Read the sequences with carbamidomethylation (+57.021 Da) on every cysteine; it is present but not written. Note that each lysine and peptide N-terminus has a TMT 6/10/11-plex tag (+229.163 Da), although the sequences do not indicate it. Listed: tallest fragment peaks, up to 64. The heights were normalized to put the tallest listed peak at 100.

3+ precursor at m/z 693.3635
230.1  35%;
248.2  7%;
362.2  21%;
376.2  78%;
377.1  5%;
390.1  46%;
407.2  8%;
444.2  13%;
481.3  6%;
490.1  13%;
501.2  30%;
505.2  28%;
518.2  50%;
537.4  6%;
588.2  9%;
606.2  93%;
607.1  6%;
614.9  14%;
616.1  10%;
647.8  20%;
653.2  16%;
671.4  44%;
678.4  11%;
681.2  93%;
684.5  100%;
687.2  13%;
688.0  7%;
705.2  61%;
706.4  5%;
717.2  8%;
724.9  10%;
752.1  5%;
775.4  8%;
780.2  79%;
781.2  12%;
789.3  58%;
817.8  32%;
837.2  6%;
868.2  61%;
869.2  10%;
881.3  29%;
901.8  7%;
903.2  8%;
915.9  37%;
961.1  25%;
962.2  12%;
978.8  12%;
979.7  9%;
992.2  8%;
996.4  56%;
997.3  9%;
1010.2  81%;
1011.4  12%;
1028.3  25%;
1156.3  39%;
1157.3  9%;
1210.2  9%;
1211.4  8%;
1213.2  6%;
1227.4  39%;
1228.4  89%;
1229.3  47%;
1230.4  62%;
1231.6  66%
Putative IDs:
* GFIWDLITPTEDGQTR (fairly high)
Modifications: only the fixed ones; Molecular formula: C91[13C]4H145N22[15N]O29; Calculated mass: 2077.0683 Da; Explained intensity: 8%; Cleavages seen: 6 of 15; Taxon: Mus musculus; Observed mass: 2077.069 Da
Fragment annotation: 444.2 [y4-NH3] | 481.3 [b6++] | 588.2 [b8++] | 616.1 [y11++] | 678.4 [b10-H2O++] | 687.2 [y6-H2O or b10++] | 705.2 [y6] | 706.4 [y6 M+1] | 752.1 [b11++] | 901.8 [b14++] | 903.2 [y8]

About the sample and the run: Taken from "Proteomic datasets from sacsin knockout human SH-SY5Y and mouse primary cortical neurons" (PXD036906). Sample origin: Mus musculus. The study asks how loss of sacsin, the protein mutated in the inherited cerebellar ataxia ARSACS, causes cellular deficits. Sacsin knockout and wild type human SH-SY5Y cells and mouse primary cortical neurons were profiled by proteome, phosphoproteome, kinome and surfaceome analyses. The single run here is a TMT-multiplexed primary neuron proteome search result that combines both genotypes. Proteins were digested with trypsin. Peptides were fragmented with CID. Low-resolution MS/MS; allow 0.5 m/z on fragment masses.